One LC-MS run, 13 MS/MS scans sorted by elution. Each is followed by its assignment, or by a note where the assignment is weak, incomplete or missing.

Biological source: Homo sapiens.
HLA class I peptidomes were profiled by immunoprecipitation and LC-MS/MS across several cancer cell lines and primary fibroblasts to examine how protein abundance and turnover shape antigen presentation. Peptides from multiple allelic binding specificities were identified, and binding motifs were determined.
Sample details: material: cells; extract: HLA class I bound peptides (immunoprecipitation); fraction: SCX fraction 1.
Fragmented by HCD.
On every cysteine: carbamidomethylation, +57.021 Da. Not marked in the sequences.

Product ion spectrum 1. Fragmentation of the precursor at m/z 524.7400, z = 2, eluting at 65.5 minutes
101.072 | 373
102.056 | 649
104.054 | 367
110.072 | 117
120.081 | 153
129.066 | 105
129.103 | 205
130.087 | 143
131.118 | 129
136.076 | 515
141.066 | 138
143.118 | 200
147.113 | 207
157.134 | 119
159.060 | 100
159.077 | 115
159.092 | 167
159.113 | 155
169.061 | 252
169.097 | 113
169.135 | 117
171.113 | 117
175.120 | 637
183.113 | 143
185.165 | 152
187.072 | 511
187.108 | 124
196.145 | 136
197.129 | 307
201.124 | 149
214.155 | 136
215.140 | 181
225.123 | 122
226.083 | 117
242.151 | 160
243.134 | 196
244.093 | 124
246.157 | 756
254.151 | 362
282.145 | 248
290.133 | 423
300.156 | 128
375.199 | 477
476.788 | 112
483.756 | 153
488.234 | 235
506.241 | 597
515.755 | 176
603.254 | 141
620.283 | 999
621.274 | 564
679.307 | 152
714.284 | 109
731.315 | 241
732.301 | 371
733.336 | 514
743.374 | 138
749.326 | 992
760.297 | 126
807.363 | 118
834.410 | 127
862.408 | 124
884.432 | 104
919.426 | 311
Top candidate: EGLQ[+0.9840]NMEAR
Certainty: likely, 70%
Other contenders: EGLQN[+0.9840]MEAR - long shot, 25%
Protein match: Stress-induced-phosphoprotein 1 (STIP1, P31948)
Taxon: Homo sapiens
Precursor neutral mass: 1047.465 Da
What each peak is, taking the likeliest candidate:
- 102.056: a(1)
- 104.054: immonium M
- 143.118: int. GL-CO
- 159.077: a(2)
- 169.061: b(2)-H2O
- 171.113: int. GL
- 175.120: y(1)
- 187.072: b(2)
- 215.140: int. LQ[+0.9840]-CO
- 243.134: int. LQ[+0.9840]
- 244.093: int. Q[+0.9840]N
- 246.157: y(2)
- 282.145: b(3)-H2O
- 300.156: b(3)
- 375.199: y(3)
- 488.234: y(4)-H2O
- 506.241: y(4)
- 603.254: y(5)-NH3
- 620.283: y(5)
- 731.315: y(6)-H2O
- 732.301: y(6)-NH3
- 749.326: y(6)
- 862.408: y(7)
- 919.426: y(8)

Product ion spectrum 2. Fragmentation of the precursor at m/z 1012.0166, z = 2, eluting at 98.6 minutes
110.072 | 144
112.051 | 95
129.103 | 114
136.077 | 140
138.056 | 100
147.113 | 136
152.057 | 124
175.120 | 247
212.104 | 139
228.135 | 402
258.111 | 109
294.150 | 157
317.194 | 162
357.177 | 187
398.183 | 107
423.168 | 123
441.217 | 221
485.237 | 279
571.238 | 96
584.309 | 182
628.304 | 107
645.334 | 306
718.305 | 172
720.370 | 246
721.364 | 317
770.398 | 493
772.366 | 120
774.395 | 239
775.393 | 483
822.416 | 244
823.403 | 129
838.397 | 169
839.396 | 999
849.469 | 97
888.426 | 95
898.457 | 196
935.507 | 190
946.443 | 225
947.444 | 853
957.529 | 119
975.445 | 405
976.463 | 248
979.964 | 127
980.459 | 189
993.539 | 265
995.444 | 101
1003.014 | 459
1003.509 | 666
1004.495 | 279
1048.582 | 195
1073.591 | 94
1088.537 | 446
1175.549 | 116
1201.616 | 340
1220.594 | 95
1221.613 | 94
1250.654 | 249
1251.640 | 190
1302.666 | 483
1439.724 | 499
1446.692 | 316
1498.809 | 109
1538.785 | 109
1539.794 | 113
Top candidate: VQEQVHTLLSQDQAQ[+0.9840]AAR
Certainty: likely, 80%
Other contenders: VQEQVHTLLSQDQ[+0.9840]AQAAR - long shot, 15%
Protein match: Cytoskeleton-associated protein 4 (CKAP4, Q07065)
Taxon: Homo sapiens
Precursor neutral mass: 2022.019 Da
What each peak is, taking the likeliest candidate:
- 110.072: immonium H
- 175.120: y(1)
- 228.135: b(2)
- 258.111: int. QE
- 317.194: y(3)
- 357.177: b(3)
- 485.237: b(4)
- 584.309: b(5)
- 628.304: y(6)-NH3
- 645.334: y(6)
- 720.370: y(13)++
- 721.364: b(6)
- 822.416: b(7)
- 888.426: y(8)
- 898.457: y(16)++
- 935.507: b(8)
- 975.445: y(9)
- 1003.014: precursor-H2O++
- 1003.509: precursor-NH3++
- 1048.582: b(9)
- 1088.537: y(10)
- 1201.616: y(11)
- 1302.666: y(12)
- 1439.724: y(13)
- 1538.785: y(14)
- 1539.794: y(14) iso1

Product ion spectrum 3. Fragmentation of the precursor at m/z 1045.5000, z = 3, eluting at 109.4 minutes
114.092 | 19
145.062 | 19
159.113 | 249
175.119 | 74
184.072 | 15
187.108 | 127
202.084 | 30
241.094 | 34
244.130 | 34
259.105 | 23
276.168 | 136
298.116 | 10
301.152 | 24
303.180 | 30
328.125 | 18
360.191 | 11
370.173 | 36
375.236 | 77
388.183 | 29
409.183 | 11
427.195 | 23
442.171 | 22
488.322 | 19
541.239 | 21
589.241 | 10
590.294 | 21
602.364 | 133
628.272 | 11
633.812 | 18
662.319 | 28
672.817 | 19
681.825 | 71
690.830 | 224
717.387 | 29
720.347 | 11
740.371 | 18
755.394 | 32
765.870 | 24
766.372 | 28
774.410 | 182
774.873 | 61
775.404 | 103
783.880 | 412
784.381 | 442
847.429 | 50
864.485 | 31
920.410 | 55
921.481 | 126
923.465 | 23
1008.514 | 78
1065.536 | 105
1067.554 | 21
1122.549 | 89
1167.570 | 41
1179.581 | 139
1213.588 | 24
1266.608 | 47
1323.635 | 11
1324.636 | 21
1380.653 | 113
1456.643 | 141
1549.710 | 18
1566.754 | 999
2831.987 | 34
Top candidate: [+42.0106]-SGSSASSVTVTRSYRSVGGSGGGSFGDNLVTR
Certainty: very likely, 90%
Bonds covered: 17 of 31
Protein match: Prelamin-A/C (LMNA, P02545)
Taxon: Homo sapiens
Precursor neutral mass: 3133.478 Da
What each peak is:
- 145.062: int. GS
- 159.113: int. SV-CO
- 175.119: y(1)
- 184.072: int. GGS-H2O
- 187.108: int. SV
- 202.084: int. GGS
- 244.130: int. SVG
- 259.105: int. GGSG
- 276.168: y(2)
- 301.152: int. SVGG
- 375.236: y(3)
- 488.322: y(4)
- 590.294: y(12)++
- 602.364: y(5)
- 633.812: y(13)++
- 662.319: y(14)++
- 681.825: y(15)-H2O++
- 690.830: y(15)++
- 717.387: y(6)
- 740.371: y(16)++
- 774.410: y(7)
- 774.873: y(17)-H2O++
- 783.880: y(17)++
- 784.381: y(17)++ iso1
- 921.481: y(8)
- 1008.514: y(9)
- 1065.536: y(10)
- 1122.549: y(11)
- 1179.581: y(12)
- 1266.608: y(13)
- 1323.635: y(14)
- 1380.653: y(15)
- 1566.754: y(17)

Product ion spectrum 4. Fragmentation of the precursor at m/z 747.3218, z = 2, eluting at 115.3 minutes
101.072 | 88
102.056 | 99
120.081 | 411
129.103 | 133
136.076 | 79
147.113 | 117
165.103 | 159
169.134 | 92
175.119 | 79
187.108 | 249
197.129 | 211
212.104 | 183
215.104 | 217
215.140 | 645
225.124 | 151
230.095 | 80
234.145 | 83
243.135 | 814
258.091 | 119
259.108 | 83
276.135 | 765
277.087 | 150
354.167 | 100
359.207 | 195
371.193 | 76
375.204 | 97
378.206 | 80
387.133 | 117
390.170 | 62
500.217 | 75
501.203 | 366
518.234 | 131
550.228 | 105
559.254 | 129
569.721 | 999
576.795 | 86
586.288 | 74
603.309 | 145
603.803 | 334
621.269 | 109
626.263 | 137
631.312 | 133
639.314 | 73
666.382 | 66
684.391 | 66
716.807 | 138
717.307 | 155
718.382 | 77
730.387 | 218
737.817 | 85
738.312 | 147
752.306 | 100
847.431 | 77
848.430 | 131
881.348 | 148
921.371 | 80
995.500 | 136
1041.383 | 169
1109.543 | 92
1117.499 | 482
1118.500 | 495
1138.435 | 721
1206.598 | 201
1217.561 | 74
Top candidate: Q[+0.9840]LLPCEMACNEK
Certainty: near certain, 99%
Bonds covered: 8 of 11
Protein match: N-acetylneuraminate-9-phosphate synthase (NANS, Q9NR45)
Taxon: Homo sapiens
Precursor neutral mass: 1492.629 Da
What each peak is:
- 102.056: a(1)
- 129.103: y(1)-H2O
- 147.113: y(1)
- 215.140: a(2)
- 225.124: b(2)-H2O
- 243.135: b(2)
- 387.133: int. PCE
- 500.217: int. LPCE
- 550.228: y(4)
- 569.721: y(9)++
- 621.269: y(5)
- 626.263: y(10)++
- 738.312: precursor-H2O++
- 752.306: y(6)
- 881.348: y(7)
- 1041.383: y(8)
- 1138.435: y(9)

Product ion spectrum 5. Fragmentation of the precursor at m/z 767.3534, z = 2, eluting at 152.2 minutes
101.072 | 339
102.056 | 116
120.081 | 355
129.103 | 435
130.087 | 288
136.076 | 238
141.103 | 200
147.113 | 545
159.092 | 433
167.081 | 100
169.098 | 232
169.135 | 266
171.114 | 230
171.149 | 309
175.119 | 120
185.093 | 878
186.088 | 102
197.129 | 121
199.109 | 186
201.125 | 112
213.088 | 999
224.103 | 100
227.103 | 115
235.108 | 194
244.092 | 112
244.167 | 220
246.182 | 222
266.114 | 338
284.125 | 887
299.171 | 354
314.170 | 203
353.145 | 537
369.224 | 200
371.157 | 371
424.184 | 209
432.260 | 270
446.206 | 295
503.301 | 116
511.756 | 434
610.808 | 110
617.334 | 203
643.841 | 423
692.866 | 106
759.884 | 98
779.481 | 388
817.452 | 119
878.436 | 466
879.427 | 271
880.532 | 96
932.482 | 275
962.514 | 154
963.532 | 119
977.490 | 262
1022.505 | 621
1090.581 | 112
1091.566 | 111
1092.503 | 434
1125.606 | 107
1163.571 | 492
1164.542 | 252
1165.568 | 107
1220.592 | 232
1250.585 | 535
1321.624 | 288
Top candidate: DPASACDSINAWVK
Certainty: near certain, 99%
Bonds covered: 11 of 13
Protein match: Glia-derived nexin (SERPINE2, P07093)
Taxon: Homo sapiens
Precursor neutral mass: 1532.692 Da
What each peak is:
- 129.103: y(1)-H2O
- 130.087: y(1)-NH3
- 141.103: int. PA-CO
- 147.113: y(1)
- 159.092: immonium W
- 169.098: int. PA
- 185.093: a(2)
- 186.088: int. NA
- 201.125: int. SI
- 213.088: b(2)
- 246.182: y(2)
- 266.114: b(3)-H2O
- 284.125: b(3)
- 299.171: int. INA
- 353.145: b(4)-H2O
- 371.157: b(4)
- 424.184: b(5)-H2O
- 432.260: y(3)
- 503.301: y(4)
- 617.334: y(5)
- 817.452: y(7)
- 932.482: y(8)
- 1092.503: y(9)
- 1163.571: y(10)
- 1250.585: y(11)
- 1321.624: y(12)

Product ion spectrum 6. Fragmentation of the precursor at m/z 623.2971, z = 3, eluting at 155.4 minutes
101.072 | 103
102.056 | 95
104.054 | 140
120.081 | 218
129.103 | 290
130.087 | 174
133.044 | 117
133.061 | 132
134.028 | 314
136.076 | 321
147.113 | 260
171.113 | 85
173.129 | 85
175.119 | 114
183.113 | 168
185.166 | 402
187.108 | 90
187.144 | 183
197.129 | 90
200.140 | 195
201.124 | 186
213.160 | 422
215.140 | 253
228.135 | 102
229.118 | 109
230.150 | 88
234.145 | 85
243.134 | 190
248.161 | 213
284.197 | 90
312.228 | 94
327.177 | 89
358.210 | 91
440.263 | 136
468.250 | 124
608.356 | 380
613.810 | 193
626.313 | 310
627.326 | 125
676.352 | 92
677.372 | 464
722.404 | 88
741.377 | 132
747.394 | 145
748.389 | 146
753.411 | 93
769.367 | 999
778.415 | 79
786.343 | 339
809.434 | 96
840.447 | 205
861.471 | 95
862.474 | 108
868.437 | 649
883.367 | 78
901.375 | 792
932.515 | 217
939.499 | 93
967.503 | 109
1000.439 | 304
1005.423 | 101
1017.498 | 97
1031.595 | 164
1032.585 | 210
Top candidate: [+43.0058]-AGRLPACVVDCGTGYTK
Certainty: near certain, 99%
Bonds covered: 8 of 16
Protein match: Actin-related protein 3 (ACTR3, P61158)
Taxon: Homo sapiens
Precursor neutral mass: 1866.869 Da
What each peak is:
- 129.103: y(1)-H2O
- 130.087: y(1)-NH3
- 133.044: immonium C(cam)
- 136.076: immonium Y
- 147.113: y(1)
- 230.150: y(2)-H2O
- 248.161: y(2)
- 468.250: y(4)
- 626.313: y(6)
- 741.377: a(7)
- 769.367: b(7)
- 786.343: y(7)
- 840.447: a(8)
- 868.437: b(8)
- 883.367: y(8)-H2O
- 901.375: y(8)
- 967.503: b(9)
- 1000.439: y(9)

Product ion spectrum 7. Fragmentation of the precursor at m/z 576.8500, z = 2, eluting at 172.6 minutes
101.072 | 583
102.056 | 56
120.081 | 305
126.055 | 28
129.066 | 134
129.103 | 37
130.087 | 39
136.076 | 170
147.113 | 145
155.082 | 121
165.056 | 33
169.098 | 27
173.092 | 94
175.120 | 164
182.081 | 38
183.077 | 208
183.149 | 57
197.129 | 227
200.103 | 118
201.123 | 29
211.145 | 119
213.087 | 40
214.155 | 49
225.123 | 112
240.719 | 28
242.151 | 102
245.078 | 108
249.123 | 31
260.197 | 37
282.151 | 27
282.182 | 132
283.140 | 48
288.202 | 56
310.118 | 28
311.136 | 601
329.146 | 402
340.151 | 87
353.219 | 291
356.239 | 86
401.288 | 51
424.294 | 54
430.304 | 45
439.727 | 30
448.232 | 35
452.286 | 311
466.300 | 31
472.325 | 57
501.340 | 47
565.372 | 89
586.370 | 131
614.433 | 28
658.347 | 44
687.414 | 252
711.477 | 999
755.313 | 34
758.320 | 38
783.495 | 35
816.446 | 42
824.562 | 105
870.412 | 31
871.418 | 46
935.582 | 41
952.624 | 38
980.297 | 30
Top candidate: Q[+0.9840]AQIPLAAVIK
Certainty: toss-up, 60%
Other contenders: QAQ[+0.9840]IPLAAVIK - toss-up, 40%
Protein match: Protein transport protein Sec24D (SEC24D, O94855)
Taxon: Homo sapiens
Precursor neutral mass: 1151.685 Da
What each peak is, taking the likeliest candidate:
- 101.072: immonium Q
- 102.056: a(1)
- 129.103: y(1)-H2O
- 130.087: y(1)-NH3
- 147.113: y(1)
- 173.092: a(2)
- 183.077: b(2)-H2O
- 242.151: int. AAV
- 260.197: y(2)
- 282.182: int. PLA
- 311.136: b(3)-H2O
- 329.146: b(3)
- 353.219: int. PLAA
- 356.239: y(7)++
- 430.304: y(4)
- 452.286: int. QIPL
- 501.340: y(5)
- 565.372: int. PLAAVI
- 711.477: y(7)
- 824.562: y(8)
- 952.624: y(9)

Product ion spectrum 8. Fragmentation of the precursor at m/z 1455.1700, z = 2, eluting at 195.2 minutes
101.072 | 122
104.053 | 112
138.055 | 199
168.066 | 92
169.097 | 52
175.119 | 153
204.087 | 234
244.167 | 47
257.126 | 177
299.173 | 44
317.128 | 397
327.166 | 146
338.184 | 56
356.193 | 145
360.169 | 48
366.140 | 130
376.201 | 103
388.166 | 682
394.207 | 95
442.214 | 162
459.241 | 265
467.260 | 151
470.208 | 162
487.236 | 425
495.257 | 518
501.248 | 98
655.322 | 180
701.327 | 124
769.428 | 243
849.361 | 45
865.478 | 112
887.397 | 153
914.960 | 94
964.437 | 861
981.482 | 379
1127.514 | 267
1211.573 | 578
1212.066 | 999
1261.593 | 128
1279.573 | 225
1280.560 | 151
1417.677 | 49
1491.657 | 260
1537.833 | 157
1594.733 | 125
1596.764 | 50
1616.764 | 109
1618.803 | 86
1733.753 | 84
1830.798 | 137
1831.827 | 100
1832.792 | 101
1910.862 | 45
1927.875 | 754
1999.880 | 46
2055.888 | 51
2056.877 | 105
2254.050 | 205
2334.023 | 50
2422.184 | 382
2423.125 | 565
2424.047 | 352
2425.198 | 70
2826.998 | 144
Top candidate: MGQAVPAPTGAPPGGQPDYSAAWAEYYR selected as M+1
Certainty: very likely, 90%
Bonds covered: 15 of 27
Protein match: Far upstream element-binding protein 1 (FUBP1, Q96AE4)
Taxon: Homo sapiens
Precursor neutral mass: 2908.325 Da (M+1 peak)
What each peak is:
- 101.072: immonium Q
- 104.053: immonium M
- 169.097: int. PA
- 175.119: y(1)
- 257.126: int. GQA
- 299.173: int. QAV
- 317.128: b(3)
- 327.166: int. APTG
- 338.184: y(2)
- 356.193: int. GQAV
- 360.169: a(4)
- 388.166: b(4)
- 459.241: a(5)
- 470.208: b(5)-NH3
- 487.236: b(5)
- 495.257: int. PAPTGA
- 501.248: y(3)
- 655.322: b(7)
- 701.327: y(5)
- 887.397: y(6)
- 964.437: y(17)++
- 981.482: b(11)
- 1127.514: y(21)++
- 1211.573: y(23)++
- 1212.066: y(23)++ iso1
- 1279.573: y(10)
- 1417.677: b(16)
- 1491.657: y(12)
- 1733.753: y(15)
- 1830.798: y(16)
- 1910.862: y(17)-NH3
- 1927.875: y(17)
- 2055.888: y(19)
- 2056.877: y(19) iso1
- 2254.050: y(21)

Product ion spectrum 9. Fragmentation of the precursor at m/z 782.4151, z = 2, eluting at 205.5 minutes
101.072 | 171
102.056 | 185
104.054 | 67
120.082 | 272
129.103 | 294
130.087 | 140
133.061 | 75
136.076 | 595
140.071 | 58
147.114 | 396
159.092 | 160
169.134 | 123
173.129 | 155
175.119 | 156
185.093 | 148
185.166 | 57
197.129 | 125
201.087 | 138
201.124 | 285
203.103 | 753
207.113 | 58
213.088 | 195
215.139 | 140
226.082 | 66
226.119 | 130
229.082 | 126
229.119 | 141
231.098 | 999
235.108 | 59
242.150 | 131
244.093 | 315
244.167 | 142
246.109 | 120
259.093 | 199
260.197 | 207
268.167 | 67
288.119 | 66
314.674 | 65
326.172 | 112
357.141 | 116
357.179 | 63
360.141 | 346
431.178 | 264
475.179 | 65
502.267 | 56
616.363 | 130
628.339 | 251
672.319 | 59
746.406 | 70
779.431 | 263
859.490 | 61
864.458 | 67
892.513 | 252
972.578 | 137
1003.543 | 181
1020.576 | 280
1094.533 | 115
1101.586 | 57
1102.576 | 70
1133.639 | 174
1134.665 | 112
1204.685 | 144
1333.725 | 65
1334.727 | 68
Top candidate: TEEALQLYN[+0.9840]QIIK
Certainty: toss-up, 55%
Other contenders: TEEALQLYNQ[+0.9840]IIK - toss-up, 40%
Protein match: Signal recognition particle subunit SRP72 (SRP72, O76094)
Taxon: Homo sapiens
Precursor neutral mass: 1562.816 Da
What each peak is, taking the likeliest candidate:
- 101.072: immonium Q
- 102.056: immonium E
- 129.103: y(1)-H2O
- 130.087: y(1)-NH3
- 136.076: immonium Y
- 147.114: y(1)
- 201.087: int. EA
- 203.103: a(2)
- 213.088: b(2)-H2O
- 231.098: b(2)
- 242.150: int. LQ
- 244.093: int. N[+0.9840]Q
- 259.093: int. EE
- 260.197: y(2)
- 357.179: int. N[+0.9840]QI
- 360.141: b(3)
- 431.178: b(4)
- 502.267: y(8)-NH3++
- 616.363: y(5)
- 672.319: b(6)
- 779.431: y(6)
- 892.513: y(7)
- 1003.543: y(8)-NH3
- 1020.576: y(8)
- 1133.639: y(9)
- 1204.685: y(10)
- 1333.725: y(11)
- 1334.727: y(11) iso1

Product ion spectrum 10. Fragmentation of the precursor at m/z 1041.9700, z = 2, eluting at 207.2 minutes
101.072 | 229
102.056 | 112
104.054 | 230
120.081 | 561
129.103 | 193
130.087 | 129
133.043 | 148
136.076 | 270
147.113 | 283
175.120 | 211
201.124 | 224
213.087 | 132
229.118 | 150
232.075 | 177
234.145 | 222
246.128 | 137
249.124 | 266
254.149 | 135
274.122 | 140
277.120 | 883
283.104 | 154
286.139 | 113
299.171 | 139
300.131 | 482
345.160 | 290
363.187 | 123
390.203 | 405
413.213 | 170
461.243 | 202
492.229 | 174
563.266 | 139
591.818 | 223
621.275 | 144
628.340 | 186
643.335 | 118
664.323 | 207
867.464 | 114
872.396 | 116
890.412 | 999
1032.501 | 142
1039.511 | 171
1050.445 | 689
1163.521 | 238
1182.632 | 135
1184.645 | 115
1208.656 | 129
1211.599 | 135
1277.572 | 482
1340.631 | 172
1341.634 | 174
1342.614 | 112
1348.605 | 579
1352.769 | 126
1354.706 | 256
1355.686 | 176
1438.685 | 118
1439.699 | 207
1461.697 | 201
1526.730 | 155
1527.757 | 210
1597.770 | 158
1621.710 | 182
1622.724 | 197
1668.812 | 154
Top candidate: FELACLANLCPETAEESK selected as M+1
Certainty: very likely, 90%
Bonds covered: 15 of 17
Protein match: DNA-directed RNA polymerase II subunit RPB4 (POLR2D, O15514)
Taxon: Homo sapiens
Precursor neutral mass: 2081.925 Da (M+1 peak)
What each peak is:
- 102.056: immonium E
- 120.081: immonium F
- 129.103: y(1)-H2O
- 130.087: y(1)-NH3
- 133.043: immonium C(cam)
- 147.113: y(1)
- 232.075: int. AC
- 234.145: y(2)
- 246.128: int. CL-CO
- 249.124: a(2)
- 274.122: int. CL
- 277.120: b(2)
- 299.171: int. LAN
- 345.160: int. LAC
- 363.187: y(3)
- 390.203: b(3)
- 461.243: b(4)
- 492.229: y(4)
- 563.266: y(5)
- 621.275: b(5)
- 664.323: y(6)
- 872.396: y(8)-H2O
- 890.412: y(8)
- 1032.501: b(9)
- 1050.445: y(9)
- 1163.521: y(10)
- 1277.572: y(11)
- 1348.605: y(12)
- 1461.697: y(13)
- 1621.710: y(14)
- 1622.724: y(14) iso1

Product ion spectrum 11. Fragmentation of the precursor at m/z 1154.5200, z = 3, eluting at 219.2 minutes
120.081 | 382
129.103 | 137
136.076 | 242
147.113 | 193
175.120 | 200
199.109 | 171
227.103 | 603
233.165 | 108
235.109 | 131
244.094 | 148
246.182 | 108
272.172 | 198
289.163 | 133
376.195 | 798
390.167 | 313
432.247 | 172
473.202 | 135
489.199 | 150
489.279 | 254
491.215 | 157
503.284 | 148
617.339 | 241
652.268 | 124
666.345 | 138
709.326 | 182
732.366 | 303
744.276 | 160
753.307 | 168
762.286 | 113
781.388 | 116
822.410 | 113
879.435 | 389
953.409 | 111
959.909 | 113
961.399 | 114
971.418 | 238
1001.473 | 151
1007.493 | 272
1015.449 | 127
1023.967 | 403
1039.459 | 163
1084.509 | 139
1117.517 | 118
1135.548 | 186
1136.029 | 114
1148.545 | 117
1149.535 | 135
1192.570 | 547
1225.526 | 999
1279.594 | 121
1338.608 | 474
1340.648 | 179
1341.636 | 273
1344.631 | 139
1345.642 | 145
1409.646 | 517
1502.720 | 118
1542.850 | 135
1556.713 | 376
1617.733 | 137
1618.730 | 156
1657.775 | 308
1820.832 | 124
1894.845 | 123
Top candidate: ENSSSSSTPLSNGPLN[+0.9840]GDVDYFGQQFDQISNR
Certainty: likely, 75%
Other contenders: ENSSSSSTPLSN[+0.9840]GPLNGDVDYFGQQFDQISNR - long shot, 15%
Protein match: Disabled homolog 2 (DAB2, P98082)
Taxon: Homo sapiens
Precursor neutral mass: 3460.538 Da
What each peak is, taking the likeliest candidate:
- 120.081: immonium F
- 136.076: immonium Y
- 175.120: y(1)
- 244.094: b(2)
- 289.163: y(2)
- 376.195: y(3)
- 489.279: y(4)
- 617.339: y(5)
- 732.366: y(6)
- 762.286: b(8)-H2O
- 879.435: y(7)
- 1007.493: y(8)
- 1135.548: y(9)
- 1136.029: y(20)++
- 1192.570: y(10)
- 1341.636: y(24)++
- 1617.733: y(13)
- 1618.730: y(13) iso1

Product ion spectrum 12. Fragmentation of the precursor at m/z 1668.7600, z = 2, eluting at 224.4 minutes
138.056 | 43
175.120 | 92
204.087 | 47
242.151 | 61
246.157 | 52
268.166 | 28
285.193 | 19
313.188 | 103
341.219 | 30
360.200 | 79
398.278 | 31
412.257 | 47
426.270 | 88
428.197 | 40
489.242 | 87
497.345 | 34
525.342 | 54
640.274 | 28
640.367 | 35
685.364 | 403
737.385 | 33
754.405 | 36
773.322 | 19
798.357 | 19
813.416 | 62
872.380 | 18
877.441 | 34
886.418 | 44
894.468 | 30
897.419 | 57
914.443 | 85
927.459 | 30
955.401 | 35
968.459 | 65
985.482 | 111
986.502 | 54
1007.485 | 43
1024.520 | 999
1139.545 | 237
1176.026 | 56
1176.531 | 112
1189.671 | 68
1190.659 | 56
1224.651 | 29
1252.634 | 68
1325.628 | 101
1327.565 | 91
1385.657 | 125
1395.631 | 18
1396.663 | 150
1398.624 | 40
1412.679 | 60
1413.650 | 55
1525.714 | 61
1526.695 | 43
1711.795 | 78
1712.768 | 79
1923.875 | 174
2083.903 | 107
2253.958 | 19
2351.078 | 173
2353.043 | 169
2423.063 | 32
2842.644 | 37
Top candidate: ALGALVDNCAPGLCPDWEAWDPNQPVENAR selected as M+1
Certainty: very likely, 90%
Bonds covered: 23 of 29
Protein match: Filamin-C (FLNC, Q14315)
Taxon: Homo sapiens
Precursor neutral mass: 3335.505 Da (M+1 peak)
What each peak is:
- 175.120: y(1)
- 242.151: b(3)
- 246.157: y(2)
- 268.166: int. PGL
- 285.193: a(4)
- 313.188: b(4)
- 341.219: int. GALV
- 360.200: y(3)
- 398.278: a(5)
- 426.270: b(5)
- 428.197: int. PGLC
- 489.242: y(4)
- 497.345: a(6)
- 525.342: b(6)
- 640.274: int. PGLCPD
- 640.367: b(7)
- 685.364: y(6)
- 737.385: b(8)-NH3
- 754.405: b(8)
- 813.416: y(7)
- 897.419: b(9)-NH3
- 914.443: b(9)
- 927.459: y(8)
- 968.459: b(10)-NH3
- 985.482: b(10)
- 1007.485: y(9)-NH3
- 1024.520: y(9)
- 1139.545: b(12)
- 1176.026: y(20)++
- 1176.531: y(20)++ iso1
- 1224.651: a(13)
- 1252.634: b(13)
- 1325.628: y(11)
- 1395.631: b(14)-NH3
- 1396.663: y(12)
- 1412.679: b(14)
- 1525.714: y(13)
- 1711.795: y(14)
- 1923.875: y(16)
- 2083.903: y(17)
- 2351.078: y(20)

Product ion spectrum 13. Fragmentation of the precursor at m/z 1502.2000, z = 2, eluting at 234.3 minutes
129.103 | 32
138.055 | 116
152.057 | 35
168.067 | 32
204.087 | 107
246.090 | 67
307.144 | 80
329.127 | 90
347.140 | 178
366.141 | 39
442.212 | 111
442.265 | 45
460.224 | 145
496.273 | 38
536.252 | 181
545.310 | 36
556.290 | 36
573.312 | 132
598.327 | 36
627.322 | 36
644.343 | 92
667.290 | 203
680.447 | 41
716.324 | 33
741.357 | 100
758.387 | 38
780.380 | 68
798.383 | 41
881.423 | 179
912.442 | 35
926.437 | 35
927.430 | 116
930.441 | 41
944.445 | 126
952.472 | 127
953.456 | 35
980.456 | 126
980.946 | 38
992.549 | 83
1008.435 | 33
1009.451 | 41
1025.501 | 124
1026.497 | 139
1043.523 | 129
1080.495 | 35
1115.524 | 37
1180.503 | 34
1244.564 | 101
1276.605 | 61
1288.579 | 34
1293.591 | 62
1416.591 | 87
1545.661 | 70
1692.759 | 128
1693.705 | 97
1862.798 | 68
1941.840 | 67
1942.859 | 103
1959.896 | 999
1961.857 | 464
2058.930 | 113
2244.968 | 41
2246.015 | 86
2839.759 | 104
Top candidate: MNTLLANGEVPGLFEGDEYATLMTQCK selected as M+1
Certainty: very likely, 90%
Bonds covered: 17 of 26
Protein match: Cytoplasmic dynein 1 heavy chain 1 (DYNC1H1, Q14204)
Taxon: Homo sapiens
Precursor neutral mass: 3002.385 Da (M+1 peak)
What each peak is:
- 129.103: y(1)-H2O
- 246.090: b(2)
- 307.144: y(2)
- 329.127: b(3)-H2O
- 347.140: b(3)
- 442.212: b(4)-H2O
- 442.265: int. NTLL
- 460.224: b(4)
- 536.252: y(4)
- 545.310: a(5)
- 556.290: b(5)-NH3
- 573.312: b(5)
- 627.322: b(6)-NH3
- 644.343: b(6)
- 667.290: y(5)
- 741.357: b(7)-NH3
- 758.387: b(7)
- 780.380: y(6)
- 798.383: b(8)-NH3
- 881.423: y(7)
- 926.437: b(9)-H2O
- 927.430: b(9)-NH3
- 944.445: b(9)
- 952.472: y(8)
- 980.456: y(17)++
- 1025.501: b(10)-H2O
- 1026.497: b(10)-NH3
- 1043.523: b(10)
- 1115.524: y(9)
- 1244.564: y(10)
- 1545.661: y(13)
- 1942.859: y(17)-NH3
- 1959.896: y(17)
- 2058.930: y(18)